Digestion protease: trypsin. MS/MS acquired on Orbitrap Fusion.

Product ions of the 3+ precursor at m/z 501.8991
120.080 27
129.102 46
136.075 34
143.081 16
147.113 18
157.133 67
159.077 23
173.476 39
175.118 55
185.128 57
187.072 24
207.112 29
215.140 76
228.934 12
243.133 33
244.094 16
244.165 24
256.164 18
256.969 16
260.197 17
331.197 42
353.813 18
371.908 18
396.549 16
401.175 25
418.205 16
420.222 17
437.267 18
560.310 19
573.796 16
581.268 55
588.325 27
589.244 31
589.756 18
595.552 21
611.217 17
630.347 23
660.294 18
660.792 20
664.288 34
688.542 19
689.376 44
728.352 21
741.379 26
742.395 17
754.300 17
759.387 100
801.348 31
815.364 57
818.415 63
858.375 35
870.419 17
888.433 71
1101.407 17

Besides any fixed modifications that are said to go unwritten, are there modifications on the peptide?
None to report.

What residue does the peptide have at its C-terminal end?
R (arginine).

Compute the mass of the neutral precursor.
1502.675 Da [(m/z − 1.00728) × 3].

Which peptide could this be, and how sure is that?
LAAAGDFGHDEASSR (99%)

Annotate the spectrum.
175.118 = y1 | 420.222 = y4 | 664.288 = y6 | 801.348 = y7 | 401.175 = y7++ | 858.375 = y8 | 589.244 = y11++ | 660.294 = y13++ | 185.128 = b2 | 256.164 = b3 | 157.133 = a2 | 244.094 = internal-AGD | 120.080 = immonium F | 660.792 = y13++ iso1

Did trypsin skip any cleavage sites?
There are none.

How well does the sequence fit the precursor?
The calculated value is m/z 501.8989, and the resulting error is +0.3 ppm.

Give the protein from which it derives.
Spectrin beta chain (Sptbn4, Q8VIE5), residues 791 to 805.

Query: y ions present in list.
y1, y4, y6, y7, y8, y11 and y13.